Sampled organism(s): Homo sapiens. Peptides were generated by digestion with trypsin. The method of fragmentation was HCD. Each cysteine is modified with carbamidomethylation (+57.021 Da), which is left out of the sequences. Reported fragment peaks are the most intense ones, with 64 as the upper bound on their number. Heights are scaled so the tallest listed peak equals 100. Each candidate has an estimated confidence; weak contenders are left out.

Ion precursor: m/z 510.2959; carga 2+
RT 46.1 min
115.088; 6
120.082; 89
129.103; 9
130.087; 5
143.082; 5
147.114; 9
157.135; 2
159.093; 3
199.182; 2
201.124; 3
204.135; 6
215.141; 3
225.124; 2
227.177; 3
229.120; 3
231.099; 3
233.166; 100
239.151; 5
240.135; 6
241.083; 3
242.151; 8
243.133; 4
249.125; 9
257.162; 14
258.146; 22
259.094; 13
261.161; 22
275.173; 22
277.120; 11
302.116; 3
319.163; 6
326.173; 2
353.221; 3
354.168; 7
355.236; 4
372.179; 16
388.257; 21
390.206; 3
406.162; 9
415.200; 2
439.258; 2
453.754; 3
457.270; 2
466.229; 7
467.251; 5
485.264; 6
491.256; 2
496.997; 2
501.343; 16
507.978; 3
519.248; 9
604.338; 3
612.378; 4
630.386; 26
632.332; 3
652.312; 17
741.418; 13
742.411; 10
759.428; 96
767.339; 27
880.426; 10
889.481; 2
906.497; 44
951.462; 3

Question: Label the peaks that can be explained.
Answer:
147.114  y1
275.173  y2
388.257  y3
501.343  y4
630.386  y5
759.428  y6
906.497  y7
453.754  y7 2+
261.161  b2
390.206  b3
519.248  b4
632.332  b5
129.103  y1-H2O
130.087  y1-NH3
257.162  y2-H2O
258.146  y2-NH3
612.378  y5-H2O
741.418  y6-H2O
233.166  a2
491.256  a4
604.338  a5
199.182  int LL-CO
227.177  int LL
231.099  int EE-CO
241.083  int EE-H2O
242.151  int LQ
249.125  int FE-CO
259.094  int EE
277.120  int FE
354.168  int EEL-H2O
355.236  int LLQ
372.179  int EEL
406.162  int FEE
485.264  int EELL
120.082  immonium F

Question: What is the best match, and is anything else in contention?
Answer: LFEELLQK, 99%

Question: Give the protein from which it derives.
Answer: FHF complex subunit HOOK-interacting protein 2B (FHIP2B, Q86V87), residues 455 to 462.

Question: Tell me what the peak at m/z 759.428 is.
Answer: m/z: 759.428 | Ion: y6 | Description: the last 6 residues (EELLQK), charge 1+

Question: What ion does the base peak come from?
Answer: Assignment for m/z 233.166: a2, i.e. the first 2 residues (LF), charge 1+, minus CO.